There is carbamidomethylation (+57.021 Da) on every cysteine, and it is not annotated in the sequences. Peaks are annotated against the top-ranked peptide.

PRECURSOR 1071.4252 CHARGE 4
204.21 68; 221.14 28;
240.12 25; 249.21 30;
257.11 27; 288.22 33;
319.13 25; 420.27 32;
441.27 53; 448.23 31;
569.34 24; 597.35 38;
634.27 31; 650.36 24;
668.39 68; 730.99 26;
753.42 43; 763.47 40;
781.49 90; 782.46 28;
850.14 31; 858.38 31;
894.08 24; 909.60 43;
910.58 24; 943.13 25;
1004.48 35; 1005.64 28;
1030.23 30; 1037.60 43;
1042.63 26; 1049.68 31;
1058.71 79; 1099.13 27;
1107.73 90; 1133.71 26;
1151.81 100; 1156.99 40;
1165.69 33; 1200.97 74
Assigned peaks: no ion series assigned
Top candidate: no peptide assigned
Neutral mass: 4281.672 Da

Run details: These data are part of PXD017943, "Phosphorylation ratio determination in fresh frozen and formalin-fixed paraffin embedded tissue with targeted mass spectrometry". Sample species: Homo sapiens. Experimental condition: material: fresh frozen brain tissue; clinical group: glioblastoma multiforme. The experiment used Orbitrap Fusion Lumos as its mass spectrometer. Fragments were measured at unit resolution, so match them within 0.5 m/z.